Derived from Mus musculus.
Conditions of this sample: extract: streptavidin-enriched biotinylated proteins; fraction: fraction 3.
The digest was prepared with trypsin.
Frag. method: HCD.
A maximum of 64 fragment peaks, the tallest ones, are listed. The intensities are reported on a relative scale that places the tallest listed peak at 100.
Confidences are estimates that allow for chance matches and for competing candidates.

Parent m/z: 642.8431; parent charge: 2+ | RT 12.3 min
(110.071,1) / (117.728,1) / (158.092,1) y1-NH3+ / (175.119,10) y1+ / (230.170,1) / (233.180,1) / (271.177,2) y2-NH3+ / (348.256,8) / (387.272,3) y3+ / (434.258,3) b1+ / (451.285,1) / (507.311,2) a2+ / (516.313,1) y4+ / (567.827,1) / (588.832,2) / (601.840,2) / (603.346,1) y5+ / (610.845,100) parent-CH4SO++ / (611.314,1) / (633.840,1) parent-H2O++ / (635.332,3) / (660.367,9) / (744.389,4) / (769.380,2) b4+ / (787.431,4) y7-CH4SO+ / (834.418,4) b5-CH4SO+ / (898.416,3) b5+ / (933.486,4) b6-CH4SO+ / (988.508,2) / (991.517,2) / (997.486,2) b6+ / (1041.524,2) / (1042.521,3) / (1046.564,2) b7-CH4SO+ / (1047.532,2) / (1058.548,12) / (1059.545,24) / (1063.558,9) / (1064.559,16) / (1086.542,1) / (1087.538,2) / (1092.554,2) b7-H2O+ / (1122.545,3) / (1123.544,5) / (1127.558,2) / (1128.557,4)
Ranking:
- (+304.21)-ETM(+15.99)SEVLR | 90%
Modified residues: a TMTpro tag on the N-terminus and oxidation on M3
Elemental formula: C47[13C]7H94N12[15N]2O19S
Monoisotopic mass: 1283.6716 Da
Precursor mass error: +0.0 ppm
Intensity explained: 54%
Bond coverage: 6 of 7
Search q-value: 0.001
From protein: ADP-ribosylation factor-like protein 13B (Arl13b, Q640N2)
Location: 109-116
Species: Mus musculus
Stretches of unproven order: T2-M3